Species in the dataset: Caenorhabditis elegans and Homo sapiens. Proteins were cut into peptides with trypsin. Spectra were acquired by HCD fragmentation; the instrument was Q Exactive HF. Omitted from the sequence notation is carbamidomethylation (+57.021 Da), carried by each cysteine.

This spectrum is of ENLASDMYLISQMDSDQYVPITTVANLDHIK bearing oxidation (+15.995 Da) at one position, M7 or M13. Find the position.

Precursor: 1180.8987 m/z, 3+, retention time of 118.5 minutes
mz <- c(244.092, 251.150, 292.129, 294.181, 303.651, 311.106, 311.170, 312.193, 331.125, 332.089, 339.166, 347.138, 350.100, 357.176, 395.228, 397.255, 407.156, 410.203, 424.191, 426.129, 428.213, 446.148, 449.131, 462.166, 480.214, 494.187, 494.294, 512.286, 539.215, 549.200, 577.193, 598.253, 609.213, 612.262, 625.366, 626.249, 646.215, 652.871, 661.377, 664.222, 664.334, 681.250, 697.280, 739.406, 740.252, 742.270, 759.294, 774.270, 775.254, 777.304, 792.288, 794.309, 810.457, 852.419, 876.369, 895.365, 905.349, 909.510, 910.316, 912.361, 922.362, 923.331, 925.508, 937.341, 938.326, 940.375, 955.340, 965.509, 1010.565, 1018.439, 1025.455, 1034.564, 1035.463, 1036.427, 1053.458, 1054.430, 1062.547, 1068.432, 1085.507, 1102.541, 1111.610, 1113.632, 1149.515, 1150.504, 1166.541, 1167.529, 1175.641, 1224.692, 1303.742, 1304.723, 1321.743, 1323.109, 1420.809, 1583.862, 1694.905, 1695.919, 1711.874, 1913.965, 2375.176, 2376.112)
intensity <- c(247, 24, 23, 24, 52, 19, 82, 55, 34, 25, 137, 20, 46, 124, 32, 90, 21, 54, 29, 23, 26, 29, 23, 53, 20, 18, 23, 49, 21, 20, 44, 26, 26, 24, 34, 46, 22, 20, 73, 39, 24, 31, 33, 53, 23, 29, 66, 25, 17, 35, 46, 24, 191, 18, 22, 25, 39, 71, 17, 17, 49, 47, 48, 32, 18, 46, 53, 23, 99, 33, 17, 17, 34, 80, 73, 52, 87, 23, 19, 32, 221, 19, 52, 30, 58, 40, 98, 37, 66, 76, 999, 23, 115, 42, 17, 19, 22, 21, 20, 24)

The ion evidence from b8 at 940.375, b9 at 1053.458 and b10 at 1166.541 matches a modified M7 and not a modification on M13. The modification is on M7: ENLASDM(+15.99)YLISQMDSDQYVPITTVANLDHIK.

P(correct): 0.99
Peak annotations: 244.092 [b2] | 251.150 [int HI] | 292.129 [int QY] | 294.181 [int PIT-H2O] | 311.106 [int M(+15.99)Y] | 312.193 [int PIT] | 331.125 [int SDQ] | 332.089 [int SDM(+15.99)-H2O] | 339.166 [b3-H2O] | 347.138 [int SQM] | 350.100 [int SDM(+15.99)] | 357.176 [b3] | 397.255 [y3] | 407.156 [int DQY] | 410.203 [b4-H2O] | 424.191 [int M(+15.99)YL] | 426.129 [int DM(+15.99)Y] | 428.213 [b4] | 446.148 [int DSDQ] | 449.131 [int MDSD] | 462.166 [int SQMD] | 494.187 [int SDQY] | 512.286 [y4] | 539.215 [int DM(+15.99)YL] | 612.262 [b6-H2O] | 625.366 [y5] | 652.871 [y12-NH3++] | 661.377 [y12++] | 739.406 [y6] | 759.294 [b7-H2O] | 777.304 [b7] | 810.457 [y7] | 876.369 [b8-CH4SO] | 909.510 [y8] | 922.362 [b8-H2O] | 923.331 [b8-NH3] | 940.375 [b8] | 1010.565 [y9] | 1025.455 [a9] | 1036.427 [b9-NH3] | 1053.458 [b9] | 1102.541 [b10-CH4SO] | 1111.610 [y10] | 1149.515 [b10-NH3] | 1166.541 [b10] | 1224.692 [y11] | 1303.742 [y12-H2O] | 1304.723 [y12-NH3] | 1321.743 [y12] | 1420.809 [y13] | 1583.862 [y14] | 1694.905 [y15-NH3] | 1695.919 [y15-NH3 M+1] | 1913.965 [y17] | 2375.176 [y21]